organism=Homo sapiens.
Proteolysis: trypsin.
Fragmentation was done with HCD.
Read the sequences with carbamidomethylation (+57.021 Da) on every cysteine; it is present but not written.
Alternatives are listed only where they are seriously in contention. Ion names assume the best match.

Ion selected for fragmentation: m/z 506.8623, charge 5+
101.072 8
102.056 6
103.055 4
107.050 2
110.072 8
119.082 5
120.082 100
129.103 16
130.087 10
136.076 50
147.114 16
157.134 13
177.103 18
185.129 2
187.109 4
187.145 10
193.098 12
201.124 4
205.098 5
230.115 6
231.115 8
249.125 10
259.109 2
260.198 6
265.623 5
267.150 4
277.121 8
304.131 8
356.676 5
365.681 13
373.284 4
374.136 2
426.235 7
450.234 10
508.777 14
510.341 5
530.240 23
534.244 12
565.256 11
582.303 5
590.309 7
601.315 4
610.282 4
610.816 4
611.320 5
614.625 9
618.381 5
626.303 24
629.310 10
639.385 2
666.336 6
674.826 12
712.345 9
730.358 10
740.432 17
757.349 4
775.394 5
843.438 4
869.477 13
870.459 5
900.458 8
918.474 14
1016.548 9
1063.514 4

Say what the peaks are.
101.07 imm. Q, 102.06 a1+, 110.07 imm. H, 120.08 imm. F, 129.10 y1-H2O+, 130.09 y1-NH3+, 136.08 imm. Y, 147.11 y1+, 177.10 GF-CO internal, 187.15 y3++, 201.12 VT internal, 205.10 GF internal, 230.12 TQ internal, 249.13 a2+, 259.11 b2-H2O+, 260.20 y2+, 265.62 b4-H2O++, 277.12 b2+, 365.68 b6-H2O++, 373.28 y3+, 374.14 b3-H2O+, 426.24 y7-H2O++, 450.23 y11+++, 508.78 y8++, 510.34 y4+, 530.24 b4-H2O+, 610.82 y10++, 611.32 y10++ isotope, 629.31 b5-H2O+, 639.39 y5+, 666.34 y11-NH3++, 730.36 b6-H2O+, 740.43 y6+, 843.44 b7-H2O+, 869.48 y7+, 900.46 b8-H2O+, 918.47 b8+, 1016.55 y8+, 1063.51 b9-H2O+

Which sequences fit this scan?
EFDRVTLGYTQGFFETEHLLK
Chance of being right: 99%

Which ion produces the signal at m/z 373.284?
Ion y3+ is the peak at m/z 373.284: the last 3 residues (LLK), charge 1+.

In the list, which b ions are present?
b2 and b8.

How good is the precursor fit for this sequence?
The mass error is +8.3 ppm, as the calculated m/z is 506.8581.